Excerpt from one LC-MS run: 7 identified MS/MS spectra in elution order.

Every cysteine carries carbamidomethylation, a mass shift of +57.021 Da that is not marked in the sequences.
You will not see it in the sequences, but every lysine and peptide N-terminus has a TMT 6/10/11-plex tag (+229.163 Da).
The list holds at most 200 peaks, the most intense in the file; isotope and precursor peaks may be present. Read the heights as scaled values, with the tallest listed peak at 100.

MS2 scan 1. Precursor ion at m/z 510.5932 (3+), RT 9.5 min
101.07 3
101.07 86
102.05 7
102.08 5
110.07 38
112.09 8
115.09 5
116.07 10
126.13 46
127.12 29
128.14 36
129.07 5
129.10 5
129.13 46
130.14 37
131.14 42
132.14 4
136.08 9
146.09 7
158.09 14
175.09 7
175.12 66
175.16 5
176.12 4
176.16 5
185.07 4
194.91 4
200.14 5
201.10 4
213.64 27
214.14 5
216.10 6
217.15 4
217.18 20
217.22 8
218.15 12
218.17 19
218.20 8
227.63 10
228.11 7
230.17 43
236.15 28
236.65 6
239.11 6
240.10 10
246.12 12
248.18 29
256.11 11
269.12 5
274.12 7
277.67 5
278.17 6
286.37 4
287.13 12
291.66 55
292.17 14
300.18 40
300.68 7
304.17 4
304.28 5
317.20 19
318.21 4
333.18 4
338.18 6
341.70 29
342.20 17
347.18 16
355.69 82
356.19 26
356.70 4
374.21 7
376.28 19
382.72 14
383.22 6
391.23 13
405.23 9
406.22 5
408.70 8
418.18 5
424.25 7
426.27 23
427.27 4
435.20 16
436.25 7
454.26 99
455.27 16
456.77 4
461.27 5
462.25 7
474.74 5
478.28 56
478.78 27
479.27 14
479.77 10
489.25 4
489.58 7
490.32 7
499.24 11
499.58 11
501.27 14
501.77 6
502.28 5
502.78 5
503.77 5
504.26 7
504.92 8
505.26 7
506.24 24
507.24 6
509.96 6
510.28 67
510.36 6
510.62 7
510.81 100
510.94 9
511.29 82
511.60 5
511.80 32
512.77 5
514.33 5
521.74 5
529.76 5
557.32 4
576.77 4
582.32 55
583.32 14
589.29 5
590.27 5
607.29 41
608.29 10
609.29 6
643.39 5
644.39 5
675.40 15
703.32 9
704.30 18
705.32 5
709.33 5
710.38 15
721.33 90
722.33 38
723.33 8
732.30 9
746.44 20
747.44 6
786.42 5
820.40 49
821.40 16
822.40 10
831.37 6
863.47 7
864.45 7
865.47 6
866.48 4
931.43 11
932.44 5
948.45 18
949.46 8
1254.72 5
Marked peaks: 175.12 -> y1, 304.17 -> y2, 435.20 -> y3, 506.24 -> y4, 607.29 -> y5, 721.33 -> y6, 820.40 -> y7, 948.45 -> y8, 317.20 -> b1, 454.26 -> b2, 227.63 -> b2^2+, 582.32 -> b3, 291.66 -> b3^2+, 710.38 -> b4, 355.69 -> b4^2+, 405.23 -> b5^2+, 462.25 -> b6^2+, 512.77 -> b7^2+, 158.09 -> y1-NH3, 287.13 -> y2-NH3, 418.18 -> y3-NH3, 590.27 -> y5-NH3, 703.32 -> y6-H2O, 704.30 -> y6-NH3, 931.43 -> y8-NH3, 529.76 -> y9-H2O^2+, 436.25 -> b2-H2O, 347.18 -> b4-NH3^2+, 503.77 -> b7-H2O^2+, 504.26 -> b7-NH3^2+, 426.27 -> a2, 504.92 -> precursor-NH3^3+, 216.10 -> internal-NT, 356.19 -> internal-QQV, 101.07 -> imm Q, 102.05 -> imm E, 110.07 -> imm H, 112.09 -> imm R-NH3, 230.17 -> whole tag, 126.13 -> reporter ion, 127.12 -> reporter ion, 128.14 -> reporter ion, 129.13 -> reporter ion, 130.14 -> reporter ion, 131.14 -> reporter ion, 102.08 -> imm Q isotope, 132.14 -> reporter ion isotope, 176.12 -> y1 isotope, 292.17 -> b3^2+ isotope, 318.21 -> b1 isotope, 427.27 -> a2 isotope, 455.27 -> b2 isotope, 505.26 -> precursor-NH3^3+ isotope, 507.24 -> y4 isotope, 583.32 -> b3 isotope, 608.29 -> y5 isotope, 609.29 -> y5 2nd isotope, 722.33 -> y6 isotope, 723.33 -> y6 2nd isotope, 821.40 -> y7 isotope, 822.40 -> y7 2nd isotope, 932.44 -> y8-NH3 isotope, 949.46 -> y8 isotope
Matches:
- SHQQVNTAMER (prob. 0.99)
Modified residues: only the fixed ones; Error: -2.7 ppm; Explained intensity: 56%; Neutral mass: 1528.758 Da

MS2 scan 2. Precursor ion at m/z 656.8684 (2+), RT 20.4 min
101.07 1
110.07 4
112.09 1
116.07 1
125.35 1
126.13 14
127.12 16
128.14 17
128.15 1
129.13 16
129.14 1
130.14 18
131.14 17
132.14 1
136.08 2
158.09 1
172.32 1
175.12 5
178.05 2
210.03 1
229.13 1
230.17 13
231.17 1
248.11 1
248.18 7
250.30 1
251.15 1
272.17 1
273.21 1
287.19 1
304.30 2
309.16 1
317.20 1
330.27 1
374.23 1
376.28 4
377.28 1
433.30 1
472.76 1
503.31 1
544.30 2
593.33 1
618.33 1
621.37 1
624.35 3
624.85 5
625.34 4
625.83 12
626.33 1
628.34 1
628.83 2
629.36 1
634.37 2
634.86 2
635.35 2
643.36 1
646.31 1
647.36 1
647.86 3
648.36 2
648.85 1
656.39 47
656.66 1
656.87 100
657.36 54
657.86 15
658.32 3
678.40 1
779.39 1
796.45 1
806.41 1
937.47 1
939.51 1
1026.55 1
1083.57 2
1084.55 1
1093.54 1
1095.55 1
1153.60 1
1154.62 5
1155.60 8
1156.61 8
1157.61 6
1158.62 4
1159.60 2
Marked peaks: 376.28 -> y1, 433.30 -> y2, 621.37 -> y4, 678.40 -> y5, 939.51 -> y8, 1026.55 -> y9, 287.19 -> b1, 374.23 -> b2, 635.35 -> b5, 779.39 -> b7, 937.47 -> b9, 647.86 -> precursor-H2O^2+, 656.87 -> precursor^2+, 230.17 -> whole tag, 126.13 -> reporter ion, 127.12 -> reporter ion, 128.14 -> reporter ion, 129.13 -> reporter ion, 129.14 -> reporter ion, 130.14 -> reporter ion, 131.14 -> reporter ion, 132.14 -> reporter ion isotope, 231.17 -> whole tag isotope, 377.28 -> y1 isotope, 648.36 -> precursor-H2O^2+ isotope
Matches:
- GSGGFGSTGK (prob. 0.90)
Modified residues: only the fixed ones; Error: +2.6 ppm; Explained intensity: 50%; Neutral mass: 1311.722 Da

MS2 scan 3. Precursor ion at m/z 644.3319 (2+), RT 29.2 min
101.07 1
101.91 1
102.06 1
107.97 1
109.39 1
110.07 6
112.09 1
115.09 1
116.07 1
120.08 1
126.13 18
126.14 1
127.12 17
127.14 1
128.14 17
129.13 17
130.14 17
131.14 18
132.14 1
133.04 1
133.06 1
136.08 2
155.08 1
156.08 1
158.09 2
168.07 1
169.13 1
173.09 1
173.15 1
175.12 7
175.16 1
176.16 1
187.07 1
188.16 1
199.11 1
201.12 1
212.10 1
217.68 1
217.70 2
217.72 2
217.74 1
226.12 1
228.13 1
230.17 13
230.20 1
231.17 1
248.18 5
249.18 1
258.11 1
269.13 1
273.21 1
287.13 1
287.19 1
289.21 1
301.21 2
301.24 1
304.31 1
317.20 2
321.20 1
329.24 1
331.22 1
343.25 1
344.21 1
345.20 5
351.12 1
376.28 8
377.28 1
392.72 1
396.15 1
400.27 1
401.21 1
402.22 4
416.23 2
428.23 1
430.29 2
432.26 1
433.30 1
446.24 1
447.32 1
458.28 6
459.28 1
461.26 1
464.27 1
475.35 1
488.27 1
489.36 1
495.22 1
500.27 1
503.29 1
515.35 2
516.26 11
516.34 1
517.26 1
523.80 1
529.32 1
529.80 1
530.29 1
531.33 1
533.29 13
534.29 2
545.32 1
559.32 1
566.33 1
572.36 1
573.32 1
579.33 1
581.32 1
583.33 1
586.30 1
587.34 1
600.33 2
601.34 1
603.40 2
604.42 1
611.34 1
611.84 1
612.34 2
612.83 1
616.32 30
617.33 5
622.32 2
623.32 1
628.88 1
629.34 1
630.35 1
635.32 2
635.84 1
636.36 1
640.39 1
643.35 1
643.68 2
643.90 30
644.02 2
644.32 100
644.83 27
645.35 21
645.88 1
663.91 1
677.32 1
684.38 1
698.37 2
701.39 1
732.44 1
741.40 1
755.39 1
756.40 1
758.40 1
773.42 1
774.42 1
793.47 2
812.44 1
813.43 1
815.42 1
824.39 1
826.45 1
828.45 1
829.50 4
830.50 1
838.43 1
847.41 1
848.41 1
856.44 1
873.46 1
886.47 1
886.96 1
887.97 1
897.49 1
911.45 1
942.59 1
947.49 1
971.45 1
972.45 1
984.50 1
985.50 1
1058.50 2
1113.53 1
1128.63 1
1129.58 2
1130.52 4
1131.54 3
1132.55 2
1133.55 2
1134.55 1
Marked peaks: 175.12 -> y1, 677.32 -> y6, 824.39 -> y7, 971.45 -> y8, 317.20 -> b1, 464.27 -> b2, 611.34 -> b3, 698.37 -> b4, 755.39 -> b5, 856.44 -> b6, 984.50 -> b7, 1113.53 -> b8, 158.09 -> y1-NH3, 287.13 -> y2-NH3, 838.43 -> b6-H2O, 289.21 -> a1, 828.45 -> a6, 635.32 -> precursor-H2O^2+, 101.07 -> imm Q, 102.06 -> imm E, 112.09 -> imm R-NH3, 120.08 -> imm F, 230.17 -> whole tag, 126.13 -> reporter ion, 126.14 -> reporter ion, 127.12 -> reporter ion, 128.14 -> reporter ion, 129.13 -> reporter ion, 130.14 -> reporter ion, 131.14 -> reporter ion, 132.14 -> reporter ion isotope, 231.17 -> whole tag isotope, 756.40 -> b5 isotope, 972.45 -> y8 isotope
Matches:
- SFFSGTQER (prob. 0.90)
Modified residues: only the fixed ones; Error: +2.7 ppm; Explained intensity: 27%; Neutral mass: 1286.649 Da

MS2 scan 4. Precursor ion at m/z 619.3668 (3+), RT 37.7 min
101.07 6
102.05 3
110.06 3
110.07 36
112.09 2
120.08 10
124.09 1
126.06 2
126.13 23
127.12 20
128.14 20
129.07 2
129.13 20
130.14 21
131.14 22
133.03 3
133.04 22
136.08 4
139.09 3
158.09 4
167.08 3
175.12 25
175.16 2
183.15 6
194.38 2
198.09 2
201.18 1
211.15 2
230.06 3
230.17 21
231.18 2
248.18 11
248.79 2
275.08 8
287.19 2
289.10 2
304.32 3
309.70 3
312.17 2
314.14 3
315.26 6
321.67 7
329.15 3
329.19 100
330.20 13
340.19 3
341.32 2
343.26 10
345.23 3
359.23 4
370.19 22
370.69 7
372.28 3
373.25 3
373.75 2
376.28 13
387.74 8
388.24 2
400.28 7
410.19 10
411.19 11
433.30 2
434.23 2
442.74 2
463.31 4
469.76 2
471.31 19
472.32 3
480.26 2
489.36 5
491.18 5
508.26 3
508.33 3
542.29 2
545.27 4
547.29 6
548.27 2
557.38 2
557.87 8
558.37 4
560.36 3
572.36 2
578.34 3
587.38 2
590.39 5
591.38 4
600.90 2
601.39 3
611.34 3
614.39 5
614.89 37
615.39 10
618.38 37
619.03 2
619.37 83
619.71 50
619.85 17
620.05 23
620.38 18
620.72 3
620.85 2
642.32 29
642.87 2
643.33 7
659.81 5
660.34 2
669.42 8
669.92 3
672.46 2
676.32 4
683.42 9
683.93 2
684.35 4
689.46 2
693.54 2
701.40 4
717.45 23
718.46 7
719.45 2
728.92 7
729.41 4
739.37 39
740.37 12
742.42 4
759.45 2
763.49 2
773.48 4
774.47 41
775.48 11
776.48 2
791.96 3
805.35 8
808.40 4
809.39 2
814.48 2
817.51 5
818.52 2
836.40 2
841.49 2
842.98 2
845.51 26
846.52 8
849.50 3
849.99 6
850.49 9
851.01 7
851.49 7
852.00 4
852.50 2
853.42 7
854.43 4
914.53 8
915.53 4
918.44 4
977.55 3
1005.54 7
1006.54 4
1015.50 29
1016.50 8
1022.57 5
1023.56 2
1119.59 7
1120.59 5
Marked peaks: 175.12 -> y1, 572.36 -> y5, 701.40 -> y6, 728.92 -> y10^2+, 287.19 -> b1, 400.28 -> b2, 683.42 -> b4, 578.34 -> b6^2+, 642.87 -> b7^2+, 742.42 -> b9^2+, 791.96 -> b10^2+, 841.49 -> b11^2+, 158.09 -> y1-NH3, 372.28 -> a2, 619.37 -> precursor^3+, 101.07 -> imm Q, 102.05 -> imm E, 112.09 -> imm R-NH3, 230.17 -> whole tag, 126.13 -> reporter ion, 127.12 -> reporter ion, 128.14 -> reporter ion, 129.13 -> reporter ion, 130.14 -> reporter ion, 131.14 -> reporter ion, 231.18 -> whole tag isotope, 729.41 -> y10^2+ isotope
Matches:
- GIPWKDEAQVVR (prob. 0.90)
Modified residues: only the fixed ones; Error: +3.4 ppm; Explained intensity: 23%; Neutral mass: 1855.079 Da
Likely co-fragmented peptide: IQFVGACNPPTDPGR (3+), giving 329.19 -> y3, 471.31 -> b2, 545.27 -> y5, 618.38 -> b3, 642.32 -> y6, 717.45 -> b4, 739.37 -> y7, 774.47 -> b5, 845.51 -> b6, 853.42 -> y8, 1005.54 -> b7, 1119.59 -> b8

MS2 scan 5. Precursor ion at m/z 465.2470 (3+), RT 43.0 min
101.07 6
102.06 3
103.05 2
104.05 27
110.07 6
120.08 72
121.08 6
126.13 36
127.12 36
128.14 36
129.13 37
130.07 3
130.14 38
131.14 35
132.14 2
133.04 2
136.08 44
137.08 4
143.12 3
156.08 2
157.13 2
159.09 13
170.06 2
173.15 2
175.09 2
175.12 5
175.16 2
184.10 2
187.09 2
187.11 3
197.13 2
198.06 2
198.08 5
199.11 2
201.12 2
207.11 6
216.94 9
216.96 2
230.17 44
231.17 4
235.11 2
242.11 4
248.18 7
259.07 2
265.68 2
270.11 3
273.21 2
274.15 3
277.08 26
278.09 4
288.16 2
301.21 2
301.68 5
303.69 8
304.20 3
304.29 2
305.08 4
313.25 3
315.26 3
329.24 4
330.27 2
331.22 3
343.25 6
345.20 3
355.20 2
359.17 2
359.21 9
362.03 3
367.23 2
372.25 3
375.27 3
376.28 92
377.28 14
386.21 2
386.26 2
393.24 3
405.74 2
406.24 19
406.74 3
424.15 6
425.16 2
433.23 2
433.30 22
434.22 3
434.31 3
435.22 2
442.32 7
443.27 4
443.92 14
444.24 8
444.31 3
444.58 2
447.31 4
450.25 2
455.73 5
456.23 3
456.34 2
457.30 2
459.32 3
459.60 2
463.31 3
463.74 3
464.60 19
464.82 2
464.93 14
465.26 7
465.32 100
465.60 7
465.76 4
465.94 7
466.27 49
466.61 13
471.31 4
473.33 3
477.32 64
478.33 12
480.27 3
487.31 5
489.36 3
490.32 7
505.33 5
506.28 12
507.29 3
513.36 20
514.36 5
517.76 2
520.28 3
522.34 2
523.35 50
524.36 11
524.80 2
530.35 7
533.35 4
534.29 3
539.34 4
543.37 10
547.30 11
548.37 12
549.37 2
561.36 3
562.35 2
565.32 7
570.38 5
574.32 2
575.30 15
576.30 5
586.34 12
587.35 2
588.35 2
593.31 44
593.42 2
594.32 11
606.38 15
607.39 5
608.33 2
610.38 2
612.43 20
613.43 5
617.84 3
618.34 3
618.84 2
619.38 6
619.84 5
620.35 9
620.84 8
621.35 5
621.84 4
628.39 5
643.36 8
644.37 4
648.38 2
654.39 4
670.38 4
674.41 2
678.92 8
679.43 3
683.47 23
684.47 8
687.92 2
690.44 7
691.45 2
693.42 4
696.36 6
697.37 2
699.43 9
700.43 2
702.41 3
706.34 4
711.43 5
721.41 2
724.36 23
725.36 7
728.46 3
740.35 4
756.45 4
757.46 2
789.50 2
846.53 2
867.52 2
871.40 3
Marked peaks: 376.28 -> y1, 523.35 -> y2, 670.38 -> y3, 359.21 -> b1, 506.28 -> b2, 593.31 -> b3, 724.36 -> b4, 871.40 -> b5, 606.38 -> y3-CH4SO, 575.30 -> b3-H2O, 706.34 -> b4-H2O, 331.22 -> a1, 565.32 -> a3, 696.36 -> a4, 443.92 -> precursor-CH4SO^3+, 697.37 -> precursor^2+, 102.06 -> imm E, 104.05 -> imm M, 120.08 -> imm F, 230.17 -> whole tag, 126.13 -> reporter ion, 127.12 -> reporter ion, 128.14 -> reporter ion, 129.13 -> reporter ion, 130.14 -> reporter ion, 131.14 -> reporter ion, 121.08 -> imm F isotope, 132.14 -> reporter ion isotope, 231.17 -> whole tag isotope, 377.28 -> y1 isotope, 594.32 -> b3 isotope, 607.39 -> y3-CH4SO isotope, 725.36 -> b4 isotope
Matches:
- EFSMM[+15.9949]FK (prob. 0.98)
Modified residues: oxidation on M5; Error: +0.3 ppm; Explained intensity: 41%; Neutral mass: 1392.719 Da

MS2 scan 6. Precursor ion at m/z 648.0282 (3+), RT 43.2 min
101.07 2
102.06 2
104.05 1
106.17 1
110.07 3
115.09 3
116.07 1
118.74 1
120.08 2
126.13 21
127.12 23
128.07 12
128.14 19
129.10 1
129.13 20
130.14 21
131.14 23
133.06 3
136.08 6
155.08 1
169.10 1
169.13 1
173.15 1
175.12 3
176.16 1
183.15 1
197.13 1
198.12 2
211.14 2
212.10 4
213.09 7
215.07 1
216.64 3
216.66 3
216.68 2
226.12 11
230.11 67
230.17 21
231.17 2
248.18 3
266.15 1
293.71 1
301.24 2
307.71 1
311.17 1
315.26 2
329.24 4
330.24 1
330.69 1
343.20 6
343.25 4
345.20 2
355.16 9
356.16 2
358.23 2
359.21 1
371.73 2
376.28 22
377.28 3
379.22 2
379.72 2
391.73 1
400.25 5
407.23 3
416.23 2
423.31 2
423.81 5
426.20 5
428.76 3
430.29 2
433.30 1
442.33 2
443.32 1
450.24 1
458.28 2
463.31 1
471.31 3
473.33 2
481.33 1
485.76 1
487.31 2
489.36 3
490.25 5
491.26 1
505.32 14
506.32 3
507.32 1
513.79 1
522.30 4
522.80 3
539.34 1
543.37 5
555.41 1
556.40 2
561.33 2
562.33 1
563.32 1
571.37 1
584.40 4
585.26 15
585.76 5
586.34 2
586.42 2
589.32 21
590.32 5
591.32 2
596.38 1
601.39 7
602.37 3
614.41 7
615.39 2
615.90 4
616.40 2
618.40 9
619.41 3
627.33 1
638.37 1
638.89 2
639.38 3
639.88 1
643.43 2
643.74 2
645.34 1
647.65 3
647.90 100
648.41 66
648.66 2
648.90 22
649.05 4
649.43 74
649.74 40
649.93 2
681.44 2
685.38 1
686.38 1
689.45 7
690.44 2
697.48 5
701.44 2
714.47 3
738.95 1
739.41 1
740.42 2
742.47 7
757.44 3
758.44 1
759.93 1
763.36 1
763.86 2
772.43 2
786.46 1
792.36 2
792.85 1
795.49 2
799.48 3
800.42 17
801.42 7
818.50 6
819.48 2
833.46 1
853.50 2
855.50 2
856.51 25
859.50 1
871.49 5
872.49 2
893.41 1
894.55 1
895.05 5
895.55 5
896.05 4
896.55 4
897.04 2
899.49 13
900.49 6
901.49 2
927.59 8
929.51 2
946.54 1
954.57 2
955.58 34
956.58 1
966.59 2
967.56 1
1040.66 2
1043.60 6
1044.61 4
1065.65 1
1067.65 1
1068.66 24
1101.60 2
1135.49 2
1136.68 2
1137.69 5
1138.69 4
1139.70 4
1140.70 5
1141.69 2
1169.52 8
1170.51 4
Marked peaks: 376.28 -> y1, 505.32 -> y2, 618.40 -> y3, 689.45 -> y4, 946.54 -> y6, 1043.60 -> y7, 522.30 -> y7^2+, 490.25 -> b2, 589.32 -> b3, 800.42 -> b5, 899.49 -> b6, 487.31 -> y2-H2O, 929.51 -> y6-NH3, 513.79 -> y7-NH3^2+, 563.32 -> y8-NH3^2+, 561.33 -> a3, 772.43 -> a5, 871.49 -> a6, 311.17 -> internal-VPN, 355.16 -> internal-PQE, 426.20 -> internal-PQEA, 101.07 -> imm Q, 102.06 -> imm E, 104.05 -> imm M, 230.17 -> whole tag, 126.13 -> reporter ion, 127.12 -> reporter ion, 128.14 -> reporter ion, 129.13 -> reporter ion, 130.14 -> reporter ion, 131.14 -> reporter ion, 231.17 -> whole tag isotope, 356.16 -> internal-PQE isotope, 377.28 -> y1 isotope, 491.26 -> b2 isotope, 506.32 -> y2 isotope, 507.32 -> y2 2nd isotope, 522.80 -> y7^2+ isotope, 562.33 -> a3 isotope, 590.32 -> b3 isotope, 591.32 -> b3 2nd isotope, 619.41 -> y3 isotope, 690.44 -> y4 isotope, 801.42 -> b5 isotope, 900.49 -> b6 isotope, 901.49 -> b6 2nd isotope, 1044.61 -> y7 isotope
Matches:
- EMVPNVPQEALEK (prob. 0.99)
Modified residues: only the fixed ones; Error: -1.0 ppm; Explained intensity: 30%; Neutral mass: 1941.063 Da

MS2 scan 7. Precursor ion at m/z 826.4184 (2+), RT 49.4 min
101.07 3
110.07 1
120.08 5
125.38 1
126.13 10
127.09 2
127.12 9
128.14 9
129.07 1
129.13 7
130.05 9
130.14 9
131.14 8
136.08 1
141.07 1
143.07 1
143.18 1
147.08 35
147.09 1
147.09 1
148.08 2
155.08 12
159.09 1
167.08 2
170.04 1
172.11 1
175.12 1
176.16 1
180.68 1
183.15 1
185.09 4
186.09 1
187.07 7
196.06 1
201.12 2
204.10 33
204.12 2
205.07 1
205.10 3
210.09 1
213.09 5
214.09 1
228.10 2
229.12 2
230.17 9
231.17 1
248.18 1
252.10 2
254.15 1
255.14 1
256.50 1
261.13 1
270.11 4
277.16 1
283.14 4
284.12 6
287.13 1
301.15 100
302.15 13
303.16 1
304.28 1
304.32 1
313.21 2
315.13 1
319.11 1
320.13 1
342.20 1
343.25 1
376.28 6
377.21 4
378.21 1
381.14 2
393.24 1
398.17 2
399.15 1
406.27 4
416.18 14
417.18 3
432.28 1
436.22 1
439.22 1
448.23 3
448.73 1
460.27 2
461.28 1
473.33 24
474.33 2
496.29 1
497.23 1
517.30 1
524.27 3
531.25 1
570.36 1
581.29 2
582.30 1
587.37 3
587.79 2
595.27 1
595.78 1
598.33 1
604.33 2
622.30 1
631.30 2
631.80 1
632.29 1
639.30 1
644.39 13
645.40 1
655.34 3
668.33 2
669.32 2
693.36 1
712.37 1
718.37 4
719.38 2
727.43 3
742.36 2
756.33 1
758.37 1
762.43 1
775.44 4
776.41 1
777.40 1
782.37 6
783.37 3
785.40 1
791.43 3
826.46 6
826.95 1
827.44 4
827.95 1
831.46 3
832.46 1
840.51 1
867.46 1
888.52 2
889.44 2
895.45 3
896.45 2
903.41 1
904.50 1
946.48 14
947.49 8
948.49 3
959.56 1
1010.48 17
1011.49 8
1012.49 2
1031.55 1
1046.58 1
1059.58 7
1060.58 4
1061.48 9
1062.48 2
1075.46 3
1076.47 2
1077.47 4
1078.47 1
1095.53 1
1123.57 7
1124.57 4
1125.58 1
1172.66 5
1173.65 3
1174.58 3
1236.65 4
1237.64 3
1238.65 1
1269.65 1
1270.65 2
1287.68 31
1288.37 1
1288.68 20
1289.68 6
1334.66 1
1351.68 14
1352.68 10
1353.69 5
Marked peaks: 147.08 -> y1, 204.10 -> y2, 301.15 -> y3, 416.18 -> y4, 377.21 -> b1, 524.27 -> b2, 581.29 -> b3, 668.33 -> b4, 782.37 -> b5, 895.45 -> b6, 1010.48 -> b7, 1123.57 -> b8, 1236.65 -> b9, 1351.68 -> b10, 129.07 -> y1-H2O, 186.09 -> y2-H2O, 187.07 -> y2-NH3, 283.14 -> y3-H2O, 284.12 -> y3-NH3, 398.17 -> y4-H2O, 399.15 -> y4-NH3, 460.27 -> b2-CH4SO, 517.30 -> b3-CH4SO, 604.33 -> b4-CH4SO, 718.37 -> b5-CH4SO, 831.46 -> b6-CH4SO, 946.48 -> b7-CH4SO, 1287.68 -> b10-CH4SO, 1334.66 -> b10-NH3, 867.46 -> a6, 127.09 -> internal-PG-CO, 155.08 -> internal-PG, 185.09 -> internal-DP-CO, 201.12 -> internal-LD-CO, 213.09 -> internal-DP, 229.12 -> internal-LD, 270.11 -> internal-DPG, 342.20 -> internal-LDL, 101.07 -> imm Q, 120.08 -> imm F, 230.17 -> whole tag, 126.13 -> reporter ion, 127.12 -> reporter ion, 128.14 -> reporter ion, 129.13 -> reporter ion, 130.14 -> reporter ion, 131.14 -> reporter ion, 148.08 -> y1 isotope, 205.10 -> y2 isotope, 214.09 -> internal-DP isotope, 231.17 -> whole tag isotope, 302.15 -> y3 isotope, 303.16 -> y3 2nd isotope, 378.21 -> b1 isotope, 417.18 -> y4 isotope, 461.28 -> b2-CH4SO isotope, 582.30 -> b3 isotope, 783.37 -> b5 isotope, 832.46 -> b6-CH4SO isotope, 947.49 -> b7-CH4SO isotope, 948.49 -> b7-CH4SO 2nd isotope, 1011.49 -> b7 isotope, 1012.49 -> b7 2nd isotope, 1124.57 -> b8 isotope, 1125.58 -> b8 2nd isotope, 1288.68 -> b10-CH4SO isotope, 1289.68 -> b10-CH4SO 2nd isotope, 1352.68 -> b10 isotope, 1353.69 -> b10 2nd isotope
Matches:
- M[+15.9949]FGSNLDLLDPGQ (prob. 0.99)
Modified residues: oxidation on M1; Error: +5.8 ppm; Explained intensity: 70%; Neutral mass: 1650.822 Da

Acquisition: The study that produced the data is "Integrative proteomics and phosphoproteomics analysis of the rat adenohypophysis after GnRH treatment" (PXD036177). Sample origin: Rattus norvegicus. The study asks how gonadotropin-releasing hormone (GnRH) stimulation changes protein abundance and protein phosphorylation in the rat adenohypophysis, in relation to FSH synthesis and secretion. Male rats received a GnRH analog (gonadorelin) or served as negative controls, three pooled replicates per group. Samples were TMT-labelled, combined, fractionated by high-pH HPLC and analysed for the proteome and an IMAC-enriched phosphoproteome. Experimental condition: material: adenohypophysis; multiplexed conditions: negative control and GnRH (gonadorelin) treated. Proteins were subjected to digestion with trypsin. Spectra were recorded on Q Exactive HF using HCD fragmentation.